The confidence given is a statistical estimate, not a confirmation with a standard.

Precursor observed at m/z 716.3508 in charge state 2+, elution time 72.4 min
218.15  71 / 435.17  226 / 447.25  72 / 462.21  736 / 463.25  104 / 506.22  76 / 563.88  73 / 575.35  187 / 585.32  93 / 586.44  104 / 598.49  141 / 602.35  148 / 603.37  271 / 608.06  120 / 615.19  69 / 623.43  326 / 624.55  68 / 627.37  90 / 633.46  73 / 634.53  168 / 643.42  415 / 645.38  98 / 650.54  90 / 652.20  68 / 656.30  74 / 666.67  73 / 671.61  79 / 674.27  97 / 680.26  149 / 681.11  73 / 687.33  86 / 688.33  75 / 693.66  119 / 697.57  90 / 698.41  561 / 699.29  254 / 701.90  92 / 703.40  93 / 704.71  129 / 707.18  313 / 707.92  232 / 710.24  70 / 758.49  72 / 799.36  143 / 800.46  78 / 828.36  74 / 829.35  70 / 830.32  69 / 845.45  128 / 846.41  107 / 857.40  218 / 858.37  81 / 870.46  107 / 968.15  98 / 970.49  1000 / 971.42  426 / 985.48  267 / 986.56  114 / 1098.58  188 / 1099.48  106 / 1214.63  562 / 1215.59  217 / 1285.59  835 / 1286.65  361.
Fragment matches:
970.49  b9
1285.59  b12
462.21  y4
1214.63  b11
971.42  b9 isotope
643.42  b12²⁺
1286.65  b12 isotope
623.43  y11²⁺
707.18  precursor-H2O²⁺
985.48  y9
857.40  b8
1215.59  b11 isotope
1098.58  y10
575.35  y5
799.36  y7
608.06  b11²⁺
986.56  y9 isotope
870.46  y8
1099.48  y10 isotope
463.25  y4 isotope
858.37  b8 isotope
800.46  y7 isotope
633.46  b6
447.25  b4
218.15  y2
615.19  b6-H2O
Proposed peptide: SVM[Oxidation]IDASHLPFAQ
Chance of being right: 99%
Next best: none in contention
Elemental formula: C63H98N16O20S; Explained intensity: 61%; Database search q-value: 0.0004; Precursor neutral mass: 1430.687 Da

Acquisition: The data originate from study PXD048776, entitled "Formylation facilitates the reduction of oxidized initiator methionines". The specimen is from Escherichia coli. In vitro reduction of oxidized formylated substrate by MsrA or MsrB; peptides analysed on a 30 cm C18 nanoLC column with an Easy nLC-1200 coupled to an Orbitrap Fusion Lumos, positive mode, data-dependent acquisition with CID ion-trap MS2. The digest was prepared with trypsin. Peptides were fragmented with CID. Fragment tolerance: 0.5 m/z.